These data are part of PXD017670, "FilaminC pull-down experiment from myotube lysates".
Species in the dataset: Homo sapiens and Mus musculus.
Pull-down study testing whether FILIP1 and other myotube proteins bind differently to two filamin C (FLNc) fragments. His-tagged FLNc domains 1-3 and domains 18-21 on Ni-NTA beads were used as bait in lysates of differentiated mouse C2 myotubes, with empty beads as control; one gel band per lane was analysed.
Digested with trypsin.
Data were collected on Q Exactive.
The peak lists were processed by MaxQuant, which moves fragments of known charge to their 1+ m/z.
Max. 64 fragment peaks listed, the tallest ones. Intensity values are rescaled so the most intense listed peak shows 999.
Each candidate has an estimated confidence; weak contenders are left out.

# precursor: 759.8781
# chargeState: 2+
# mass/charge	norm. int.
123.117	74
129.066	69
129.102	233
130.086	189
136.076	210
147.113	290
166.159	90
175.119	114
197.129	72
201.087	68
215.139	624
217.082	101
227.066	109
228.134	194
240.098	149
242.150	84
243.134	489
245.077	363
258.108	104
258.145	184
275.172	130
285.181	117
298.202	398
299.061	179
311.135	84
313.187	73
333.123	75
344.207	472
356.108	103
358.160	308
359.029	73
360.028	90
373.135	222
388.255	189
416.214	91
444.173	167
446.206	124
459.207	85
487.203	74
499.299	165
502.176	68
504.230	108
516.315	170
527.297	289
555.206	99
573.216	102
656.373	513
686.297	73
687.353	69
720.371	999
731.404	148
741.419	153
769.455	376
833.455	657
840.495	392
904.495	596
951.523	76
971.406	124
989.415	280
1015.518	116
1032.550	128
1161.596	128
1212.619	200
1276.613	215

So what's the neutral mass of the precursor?
By the relation M = (m/z − 1.00728) × 2, M is 1517.742 Da.

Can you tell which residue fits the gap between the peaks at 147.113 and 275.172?
The separation is 128.059, consistent with glutamine (Q) at residue mass 128.059.

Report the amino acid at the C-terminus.
K, lysine.

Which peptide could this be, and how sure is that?
1. IEDEQALGM[+15.9949]QLQK	confident, 99%

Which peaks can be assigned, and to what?
  720.371 y6
  833.455 y7
  215.139 a2
  904.495 y8
  656.373 y6-CH4SO
  243.134 b2
  840.495 y8-CH4SO
  769.455 y7-CH4SO
  245.077 int(ED)
  358.160 b3
  147.113 y1
  129.102 y1-H2O
  373.135 int(DEQ)
  1276.613 y11
  1212.619 y11-CH4SO
  130.086 y1-NH3
  388.255 y3
  258.145 y2-NH3
  516.315 y4
  444.173 int(DEQA)
  240.098 int(EQ-H2O)
  275.172 y2
  1032.550 y9
  1161.596 y10
  446.206 int(LGM[+15.9949]Q)
  1015.518 y9-NH3
  227.066 int(ED-H2O)
  258.108 int(EQ)
  217.082 int(ED-CO)
  459.207 a4
  242.150 int(QL)
  333.123 int(GM[+15.9949]Q)
  487.203 b4
  686.297 b6
  313.187 int(QAL)
  502.176 int(EDEQ)